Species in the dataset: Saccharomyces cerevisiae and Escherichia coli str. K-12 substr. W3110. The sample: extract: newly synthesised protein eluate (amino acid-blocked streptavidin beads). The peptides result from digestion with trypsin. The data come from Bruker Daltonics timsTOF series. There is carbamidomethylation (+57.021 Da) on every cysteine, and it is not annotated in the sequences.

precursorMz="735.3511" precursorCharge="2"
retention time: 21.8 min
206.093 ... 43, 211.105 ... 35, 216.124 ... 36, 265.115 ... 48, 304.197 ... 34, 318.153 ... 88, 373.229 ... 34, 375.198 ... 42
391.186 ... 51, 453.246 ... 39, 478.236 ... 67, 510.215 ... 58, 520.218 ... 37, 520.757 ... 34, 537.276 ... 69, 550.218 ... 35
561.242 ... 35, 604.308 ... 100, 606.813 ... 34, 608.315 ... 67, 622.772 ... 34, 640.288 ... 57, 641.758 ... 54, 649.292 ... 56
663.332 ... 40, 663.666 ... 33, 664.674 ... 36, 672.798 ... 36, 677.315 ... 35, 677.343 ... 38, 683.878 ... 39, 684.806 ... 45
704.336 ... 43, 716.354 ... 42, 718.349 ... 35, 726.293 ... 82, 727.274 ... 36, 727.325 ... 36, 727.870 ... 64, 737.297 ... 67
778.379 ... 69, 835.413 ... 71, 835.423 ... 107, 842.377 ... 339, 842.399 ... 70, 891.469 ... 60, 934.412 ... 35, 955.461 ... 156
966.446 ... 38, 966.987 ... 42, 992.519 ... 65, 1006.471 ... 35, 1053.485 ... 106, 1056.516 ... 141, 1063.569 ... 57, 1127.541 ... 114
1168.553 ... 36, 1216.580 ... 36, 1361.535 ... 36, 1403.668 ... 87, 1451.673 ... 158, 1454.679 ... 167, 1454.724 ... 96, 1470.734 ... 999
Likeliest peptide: VAM(ox)VSMTGSVSAGEK
Estimated confidence: fairly confident
Could also be: nothing close
Calculated monoisotopic mass: 1468.6902 Da
Error: -1.7 ppm
Matched intensity: 8%
Backbone bonds with an ion: 5 of 14
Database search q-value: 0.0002
Source protein: Lactaldehyde dehydrogenase (aldA, P25553)
Residues: 222-236
Protein's organism: Escherichia coli
Precursor neutral mass: 1468.688 Da
Order not fixed by the main ion series: V1-M3, T7-G8, S9-K15
Interpreted peaks: y7 at 677.343, y9 at 835.413, y10 at 966.446, y11 at 1053.485, b3 at 318.153, y8-18 at 716.354